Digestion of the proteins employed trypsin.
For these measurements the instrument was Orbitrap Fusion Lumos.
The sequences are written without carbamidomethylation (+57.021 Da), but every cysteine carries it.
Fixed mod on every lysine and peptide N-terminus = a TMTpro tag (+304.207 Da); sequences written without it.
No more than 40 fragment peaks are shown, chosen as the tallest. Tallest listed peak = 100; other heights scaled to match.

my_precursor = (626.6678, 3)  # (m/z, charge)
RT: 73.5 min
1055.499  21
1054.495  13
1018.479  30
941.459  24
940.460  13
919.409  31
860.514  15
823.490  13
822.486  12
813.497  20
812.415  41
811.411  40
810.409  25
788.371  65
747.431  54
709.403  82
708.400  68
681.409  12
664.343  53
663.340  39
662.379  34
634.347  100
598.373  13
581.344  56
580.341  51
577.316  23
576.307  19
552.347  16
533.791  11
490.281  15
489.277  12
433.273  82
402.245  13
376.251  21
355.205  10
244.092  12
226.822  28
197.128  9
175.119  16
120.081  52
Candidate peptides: {"GSANILVMPNMEAAR": "90%"}
Mods: only the fixed ones
Formula: C73[13C]7H137N21[15N]2O24S2
Calculated monoisotopic mass: 1876.9824 Da
Backbone bonds with an ion: 6 of 14
Precursor neutral mass: 1876.982 Da
Order taken from the database: G1-N4, P9-A14
Peak annotations:
y1	175.12
b4	634.35
b5	747.43
y7	788.37
b6	860.51
y8	919.41
y9	1018.48